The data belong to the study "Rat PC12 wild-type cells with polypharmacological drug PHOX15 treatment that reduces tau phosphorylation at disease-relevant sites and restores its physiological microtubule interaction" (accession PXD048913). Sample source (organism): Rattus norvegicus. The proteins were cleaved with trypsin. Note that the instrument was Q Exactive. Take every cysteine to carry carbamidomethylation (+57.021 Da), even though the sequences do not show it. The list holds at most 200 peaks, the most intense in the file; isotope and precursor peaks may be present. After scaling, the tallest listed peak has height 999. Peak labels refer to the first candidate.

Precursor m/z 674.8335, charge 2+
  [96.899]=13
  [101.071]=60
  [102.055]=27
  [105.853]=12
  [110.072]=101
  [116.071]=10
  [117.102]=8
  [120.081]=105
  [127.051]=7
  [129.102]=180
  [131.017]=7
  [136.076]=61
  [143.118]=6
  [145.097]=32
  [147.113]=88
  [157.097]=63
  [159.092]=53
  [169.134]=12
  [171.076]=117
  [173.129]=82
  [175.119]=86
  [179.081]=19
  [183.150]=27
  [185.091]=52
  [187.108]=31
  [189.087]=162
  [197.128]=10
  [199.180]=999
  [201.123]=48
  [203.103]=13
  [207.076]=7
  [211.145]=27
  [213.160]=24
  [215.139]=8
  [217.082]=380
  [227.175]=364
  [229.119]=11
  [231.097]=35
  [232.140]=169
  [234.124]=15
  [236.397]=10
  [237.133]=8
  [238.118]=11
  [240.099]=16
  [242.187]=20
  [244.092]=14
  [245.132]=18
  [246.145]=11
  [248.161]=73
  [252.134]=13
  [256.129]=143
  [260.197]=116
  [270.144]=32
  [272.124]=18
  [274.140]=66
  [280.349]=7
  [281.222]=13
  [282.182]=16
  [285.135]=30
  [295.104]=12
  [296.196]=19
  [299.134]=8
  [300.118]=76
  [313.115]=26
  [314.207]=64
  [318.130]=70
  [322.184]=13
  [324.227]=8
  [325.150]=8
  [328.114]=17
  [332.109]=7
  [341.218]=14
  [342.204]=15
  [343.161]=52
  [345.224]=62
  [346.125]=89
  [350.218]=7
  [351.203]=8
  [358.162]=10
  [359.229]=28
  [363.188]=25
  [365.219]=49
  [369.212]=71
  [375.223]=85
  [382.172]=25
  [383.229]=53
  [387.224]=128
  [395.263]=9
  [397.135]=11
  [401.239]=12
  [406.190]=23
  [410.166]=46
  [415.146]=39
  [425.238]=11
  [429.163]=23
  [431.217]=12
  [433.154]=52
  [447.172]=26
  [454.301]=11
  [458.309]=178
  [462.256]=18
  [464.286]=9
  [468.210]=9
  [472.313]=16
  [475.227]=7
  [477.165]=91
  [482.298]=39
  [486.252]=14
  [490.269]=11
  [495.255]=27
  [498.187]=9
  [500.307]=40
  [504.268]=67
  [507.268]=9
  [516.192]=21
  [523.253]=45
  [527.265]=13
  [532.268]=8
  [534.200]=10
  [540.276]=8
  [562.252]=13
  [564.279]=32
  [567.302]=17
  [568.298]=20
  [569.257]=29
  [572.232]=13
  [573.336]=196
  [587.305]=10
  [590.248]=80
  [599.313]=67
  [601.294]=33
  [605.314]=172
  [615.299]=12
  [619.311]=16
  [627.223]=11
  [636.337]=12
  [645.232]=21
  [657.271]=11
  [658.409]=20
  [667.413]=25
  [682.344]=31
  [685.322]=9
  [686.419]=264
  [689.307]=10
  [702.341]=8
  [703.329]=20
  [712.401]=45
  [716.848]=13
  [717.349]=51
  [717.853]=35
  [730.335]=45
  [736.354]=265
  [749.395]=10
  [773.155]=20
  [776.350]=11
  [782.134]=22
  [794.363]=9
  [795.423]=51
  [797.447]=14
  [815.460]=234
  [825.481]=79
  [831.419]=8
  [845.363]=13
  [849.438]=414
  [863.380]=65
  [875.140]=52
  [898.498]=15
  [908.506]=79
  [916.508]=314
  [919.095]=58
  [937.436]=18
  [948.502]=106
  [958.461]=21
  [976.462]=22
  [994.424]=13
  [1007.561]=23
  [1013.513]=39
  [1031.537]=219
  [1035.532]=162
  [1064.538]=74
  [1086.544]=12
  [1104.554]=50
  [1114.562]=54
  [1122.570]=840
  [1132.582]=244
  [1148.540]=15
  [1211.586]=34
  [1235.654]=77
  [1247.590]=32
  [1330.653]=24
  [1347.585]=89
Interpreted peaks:
  175.119 y1
  232.140 y2
  345.224 y3
  458.309 y4
  573.336 y5
  686.419 y6
  815.460 y7
  916.508 y8
  1031.537 y9
  1132.582 y10
  217.082 b2
  318.130 b3
  433.154 b4
  534.200 b5
  797.447 y7-H2O
  898.498 y8-H2O
  507.268 y9-H2O²⁺
  1114.562 y10-H2O
  615.299 y11-H2O²⁺
  300.118 b3-H2O
  415.146 b4-H2O
  516.192 b5-H2O
  645.232 b6-H2O
  189.087 a2
  328.114 int. DTE-H2O
  332.109 int. DTD
  342.204 int. LDL
  346.125 int. DTE
  358.162 int. ELD
  447.172 int. TDTE
  102.055 imm E
Call: TDTDTELDLIGR, 99%
Modified residues: none | Molecular formula: C55H93N15O24 | Matched intensity: 27% | Backbone bonds with an ion: 10 of 11 | Species: Rattus norvegicus | Stretches of unproven order: T1-D2
Looks chimeric with: IISSVIMTEDIK (2+, m/z 674.87): y1 147.113, b2 227.175, y2 260.197, b3 314.207, y3 375.223, b4 401.239, b5 500.307, y4 504.268, y5 605.314, y6 736.354, y7 849.438, y8 948.502, y9 1035.532, y10 1122.570, y11 1235.654